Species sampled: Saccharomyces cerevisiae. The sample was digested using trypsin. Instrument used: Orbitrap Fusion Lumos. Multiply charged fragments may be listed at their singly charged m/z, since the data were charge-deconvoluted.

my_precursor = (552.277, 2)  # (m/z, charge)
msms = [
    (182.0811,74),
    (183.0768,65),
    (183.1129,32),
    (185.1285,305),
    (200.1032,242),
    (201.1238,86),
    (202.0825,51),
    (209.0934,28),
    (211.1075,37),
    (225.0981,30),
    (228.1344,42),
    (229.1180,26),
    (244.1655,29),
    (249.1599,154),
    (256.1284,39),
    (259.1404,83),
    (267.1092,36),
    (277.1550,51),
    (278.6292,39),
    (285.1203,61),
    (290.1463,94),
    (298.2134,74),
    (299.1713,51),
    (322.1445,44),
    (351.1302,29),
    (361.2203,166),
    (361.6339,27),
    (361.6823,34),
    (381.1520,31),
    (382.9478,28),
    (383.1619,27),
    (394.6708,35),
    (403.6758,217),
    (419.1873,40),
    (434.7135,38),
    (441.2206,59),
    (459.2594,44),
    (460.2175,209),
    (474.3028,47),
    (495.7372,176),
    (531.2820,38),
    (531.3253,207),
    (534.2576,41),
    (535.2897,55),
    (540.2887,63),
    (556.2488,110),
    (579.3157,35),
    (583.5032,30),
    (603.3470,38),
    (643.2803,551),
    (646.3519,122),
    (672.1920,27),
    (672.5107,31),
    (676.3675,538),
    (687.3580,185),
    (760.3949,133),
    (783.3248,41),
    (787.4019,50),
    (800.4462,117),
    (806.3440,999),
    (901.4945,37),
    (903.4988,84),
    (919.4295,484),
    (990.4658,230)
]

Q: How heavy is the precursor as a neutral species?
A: 1102.539 Da = 2 × (m/z − 1.00728).

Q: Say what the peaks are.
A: 185.1285 b_2; 225.0981 int. SH; 249.1599 int. IY-CO; 267.1092 int. HE; 277.1550 int. IY; 278.6292 y_4 2+; 290.1463 y_2; 298.2134 b_3; 322.1445 y_5 2+; 394.6708 y_6-H2O 2+; 403.6758 y_6 2+; 419.1873 y_3; 460.2175 y_7 2+; 495.7372 y_8 2+; 556.2488 y_4; 643.2803 y_5; 806.3440 y_6; 919.4295 y_7; 990.4658 y_8

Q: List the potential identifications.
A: IAIYSHEDR
Confidence: near certain
Other candidates: none found

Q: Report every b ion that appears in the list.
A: b2 and b3.

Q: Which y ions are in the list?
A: y2, y3, y4, y5, y6, y7 and y8.

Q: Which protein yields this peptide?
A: Pyruvate carboxylase 2 (PYC2, P32327), residues 47 to 55.